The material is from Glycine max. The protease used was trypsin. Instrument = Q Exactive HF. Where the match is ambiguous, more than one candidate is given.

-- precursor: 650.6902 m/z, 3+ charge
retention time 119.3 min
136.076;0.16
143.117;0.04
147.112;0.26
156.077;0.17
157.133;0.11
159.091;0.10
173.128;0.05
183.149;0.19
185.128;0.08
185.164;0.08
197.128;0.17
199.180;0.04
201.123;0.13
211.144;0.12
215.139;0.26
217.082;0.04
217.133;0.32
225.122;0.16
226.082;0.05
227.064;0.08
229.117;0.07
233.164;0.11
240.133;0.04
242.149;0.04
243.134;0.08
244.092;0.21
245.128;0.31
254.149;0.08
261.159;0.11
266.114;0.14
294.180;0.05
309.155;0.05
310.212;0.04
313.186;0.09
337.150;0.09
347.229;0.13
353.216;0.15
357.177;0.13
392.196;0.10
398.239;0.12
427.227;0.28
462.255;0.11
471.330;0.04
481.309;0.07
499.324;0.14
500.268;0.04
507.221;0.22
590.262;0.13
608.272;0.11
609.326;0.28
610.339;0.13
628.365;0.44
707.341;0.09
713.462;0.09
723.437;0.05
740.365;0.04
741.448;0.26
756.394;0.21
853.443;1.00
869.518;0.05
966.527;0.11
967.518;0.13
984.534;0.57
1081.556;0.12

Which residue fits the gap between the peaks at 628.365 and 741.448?
Peak-to-peak difference 113.083; matches leucine or isoleucine (L/I), residue mass 113.084.

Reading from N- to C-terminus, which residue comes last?
Lysine, symbol K.

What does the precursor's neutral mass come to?
Neutral mass = 3 × (m/z − 1.00728) = 1949.049 Da.

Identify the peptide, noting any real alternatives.
KLGTVEIQDLPFFDTVK
Probability: 99%
Other contenders: n/a

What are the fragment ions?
[(853.443, "y7"), (984.534, "b9"), (628.365, "b6"), (217.133, "int PF-CO"), (245.128, "int PF"), (609.326, "y5"), (427.227, "y7 2+"), (741.448, "b7"), (147.112, "y1"), (215.139, "int EI-CO"), (507.221, "int PFFD"), (756.394, "y6"), (244.092, "int QD"), (183.149, "int LP-CO"), (225.122, "int EI-H2O"), (499.324, "b5"), (967.518, "b9-NH3"), (347.229, "y3"), (357.177, "int IQD"), (201.123, "int TV"), (1081.556, "y9"), (211.144, "int LP"), (462.255, "y4"), (608.272, "int PFFDT"), (966.527, "y8"), (392.196, "int PFF"), (707.341, "int PFFDTV"), (243.134, "int EI"), (481.309, "b5-H2O"), (229.117, "int VE"), (173.128, "int TV-CO"), (723.437, "b7-H2O"), (869.518, "b8"), (471.330, "a5"), (242.149, "int IQ"), (217.082, "int DT")]

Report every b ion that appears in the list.
b5, b6, b7, b8 and b9.